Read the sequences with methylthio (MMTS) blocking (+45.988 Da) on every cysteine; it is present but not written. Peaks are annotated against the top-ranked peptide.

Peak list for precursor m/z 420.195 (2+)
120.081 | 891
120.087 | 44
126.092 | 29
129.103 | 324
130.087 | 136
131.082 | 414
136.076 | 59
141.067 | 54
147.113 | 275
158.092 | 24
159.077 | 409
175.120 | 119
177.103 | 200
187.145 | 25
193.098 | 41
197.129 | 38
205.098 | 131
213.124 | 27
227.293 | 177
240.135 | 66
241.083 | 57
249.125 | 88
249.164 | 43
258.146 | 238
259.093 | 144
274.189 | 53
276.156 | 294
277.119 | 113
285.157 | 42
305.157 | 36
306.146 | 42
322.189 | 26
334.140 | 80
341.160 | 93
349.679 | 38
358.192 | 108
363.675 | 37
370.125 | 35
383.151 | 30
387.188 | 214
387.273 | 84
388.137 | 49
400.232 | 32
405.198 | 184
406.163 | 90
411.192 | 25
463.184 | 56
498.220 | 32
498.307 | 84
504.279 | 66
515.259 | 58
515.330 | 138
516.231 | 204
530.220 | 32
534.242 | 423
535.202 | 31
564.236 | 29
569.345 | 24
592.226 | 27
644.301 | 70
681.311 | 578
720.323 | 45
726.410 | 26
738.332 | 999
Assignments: immonium F 120.081, y1-H2O 129.103, y1-NH3 130.087, a2 131.082, b2-H2O 141.067, y1 147.113, b2 159.077, GF-CO internal 177.103, GF internal 205.098, EE-H2O internal 241.083, FE-CO internal 249.125, y2-H2O 258.146, EE internal 259.093, y2 276.156, FE internal 277.119, b3 306.146, GFE internal 334.140, y5^2 341.160, EEE-H2O internal 370.125, y3-H2O 387.188, EEE internal 388.137, y3 405.198, FEE internal 406.163, prec-H2O^2 411.192, GFEE internal 463.184, y4-H2O 516.231, y4 534.242, FEEE internal 535.202, b5 564.236, y5 681.311, y6-H2O 720.323, y6 738.332
Candidate sequences:
* TGFEEEK (prob. 0.90)
Chemical formula: C36H54N8O15
Explained intensity: 80%
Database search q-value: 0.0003

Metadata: Organism: Arabidopsis thaliana. Conditions of this sample: strain: Col-0; material: seedlings, 7-day-old; extract: streptavidin pull-down of biotinylated proteins, on-bead trypsin digest. Proteins were digested with trypsin. Fragment spectra were generated by HCD and measured on Orbitrap Exploris 480.